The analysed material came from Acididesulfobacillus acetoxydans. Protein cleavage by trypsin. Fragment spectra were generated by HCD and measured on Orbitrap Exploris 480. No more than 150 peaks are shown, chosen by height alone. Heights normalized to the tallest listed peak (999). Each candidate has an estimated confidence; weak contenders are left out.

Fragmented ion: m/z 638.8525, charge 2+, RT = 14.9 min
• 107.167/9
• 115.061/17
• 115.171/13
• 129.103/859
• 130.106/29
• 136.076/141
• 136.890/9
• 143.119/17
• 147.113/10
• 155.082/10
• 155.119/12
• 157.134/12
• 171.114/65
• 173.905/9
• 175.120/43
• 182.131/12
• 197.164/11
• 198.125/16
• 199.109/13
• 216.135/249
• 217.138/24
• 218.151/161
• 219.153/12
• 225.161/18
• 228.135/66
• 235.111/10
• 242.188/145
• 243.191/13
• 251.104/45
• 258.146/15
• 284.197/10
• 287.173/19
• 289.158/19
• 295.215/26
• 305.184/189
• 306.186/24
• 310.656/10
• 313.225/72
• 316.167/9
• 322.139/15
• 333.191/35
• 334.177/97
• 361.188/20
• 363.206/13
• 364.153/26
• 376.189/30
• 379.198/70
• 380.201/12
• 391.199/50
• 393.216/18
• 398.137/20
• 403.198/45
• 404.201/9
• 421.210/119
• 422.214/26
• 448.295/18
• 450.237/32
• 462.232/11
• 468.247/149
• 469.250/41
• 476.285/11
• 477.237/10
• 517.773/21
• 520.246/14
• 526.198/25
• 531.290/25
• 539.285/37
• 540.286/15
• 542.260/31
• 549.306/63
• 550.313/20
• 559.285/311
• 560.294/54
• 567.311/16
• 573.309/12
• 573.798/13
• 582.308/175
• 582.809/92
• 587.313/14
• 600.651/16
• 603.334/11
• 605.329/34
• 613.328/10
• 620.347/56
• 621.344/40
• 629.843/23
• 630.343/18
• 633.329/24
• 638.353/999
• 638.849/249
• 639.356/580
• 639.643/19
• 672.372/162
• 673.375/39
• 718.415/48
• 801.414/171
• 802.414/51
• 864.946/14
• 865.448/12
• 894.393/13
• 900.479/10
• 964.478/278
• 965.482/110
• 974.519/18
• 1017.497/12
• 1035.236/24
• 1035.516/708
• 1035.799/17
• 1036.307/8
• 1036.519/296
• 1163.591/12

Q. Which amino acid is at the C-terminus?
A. Arginine, symbol R.

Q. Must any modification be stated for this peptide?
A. The answer is no.

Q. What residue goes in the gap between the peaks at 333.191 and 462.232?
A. The gap equals 129.041 and corresponds to glutamate (E), which has a residue mass of 129.043.

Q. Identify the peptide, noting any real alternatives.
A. LKAYEIPEASR (99%)

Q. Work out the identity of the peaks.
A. 136.076 is immonium Y; 175.120 is y1+; 225.161 is b2-NH3+; 235.111 is internal AY; 242.188 is b2+; 243.191 is b2+ isotope; 295.215 is b3-H2O+; 313.225 is b3+; 316.167 is y3-NH3+; 333.191 is y3+; 363.206 is internal KAY; 364.153 is internal AYE; 448.295 is a4+; 462.232 is y4+; 476.285 is b4+; 477.237 is internal AYEI; 542.260 is y5-NH3+; 559.285 is y5+; 560.294 is y5+ isotope; 573.309 is y10-H2O++; 573.798 is y10-NH3++; 582.308 is y10++; 582.809 is y10++ isotope; 587.313 is b5-H2O+; 605.329 is b5+; 629.843 is parent-H2O++; 630.343 is parent-H2O++ isotope; 638.849 is parent++; 672.372 is y6+; 673.375 is y6+ isotope; 718.415 is b6+; 801.414 is y7+; 802.414 is y7+ isotope; 964.478 is y8+; 965.482 is y8+ isotope; 1017.497 is y9-H2O+; 1035.516 is y9+; 1036.519 is y9+ isotope

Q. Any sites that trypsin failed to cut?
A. After K2; 1 in total.